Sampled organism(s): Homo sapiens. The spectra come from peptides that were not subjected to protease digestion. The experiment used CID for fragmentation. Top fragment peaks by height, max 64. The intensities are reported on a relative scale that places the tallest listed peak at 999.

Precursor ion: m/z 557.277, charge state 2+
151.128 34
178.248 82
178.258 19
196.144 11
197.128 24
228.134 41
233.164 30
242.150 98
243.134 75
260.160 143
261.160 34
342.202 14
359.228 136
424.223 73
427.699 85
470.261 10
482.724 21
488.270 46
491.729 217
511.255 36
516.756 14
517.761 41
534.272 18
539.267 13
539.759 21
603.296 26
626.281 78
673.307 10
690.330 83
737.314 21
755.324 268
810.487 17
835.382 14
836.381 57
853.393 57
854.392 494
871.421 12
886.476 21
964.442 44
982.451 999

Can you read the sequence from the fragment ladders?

With m/z 557.277 and charge 2+, the precursor has a neutral mass of 1112.539 Da.

y fragments, read from the C-terminus, starting with one water and one proton (19.018):
y2 260.160: +241.142 = a gap consistent with L/I + Q
y3 359.228: +99.068 = V
y4 488.270: +129.042 = E
y5 603.296: +115.026 = D
y6 690.330: +87.034 = S
y7 853.393: +163.063 = Y
What is left from the last y ion to MH+: 260.15 = a gap consistent with F + L/I

Series: b; read from: N-terminus; start: a proton (1.007):
b2 261.160: +260.153 = a gap consistent with F + L/I
b3 424.223: +163.063 = Y
b4 511.255: +87.032 = S
b5 626.281: +115.026 = D
b6 755.324: +129.043 = E
b7 854.392: +99.068 = V
b8 982.451: +128.059 = Q
From the final b ion to the full peptide (MH+, water subtracted): 113.09 = L/I

So far the sequence reads <gap 260.153>YSDEVQL, with masses in place of the unread parts. I and L are not distinguished.

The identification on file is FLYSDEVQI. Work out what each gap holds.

260.153 Da is FL, whose residues add up to 260.152.
The peptide's calculated mass is 1112.539 Da.

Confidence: near certain
Peak annotations:
y2: 260.160
y3: 359.228
y4: 488.270
y5: 603.296
y6: 690.330
y7: 853.393
b2: 261.160
b3: 424.223
b4: 511.255
b5: 626.281
b6: 755.324
b7: 854.392
b8: 982.451
y2-H2O: 242.150
y2-NH3: 243.134
y3-NH3: 342.202
y4-H2O: 470.261
y6-NH3: 673.307
y7-H2O: 835.382
b6-H2O: 737.314
b7-H2O: 836.381
b8-H2O: 964.442
a2: 233.164
int(VQ): 228.134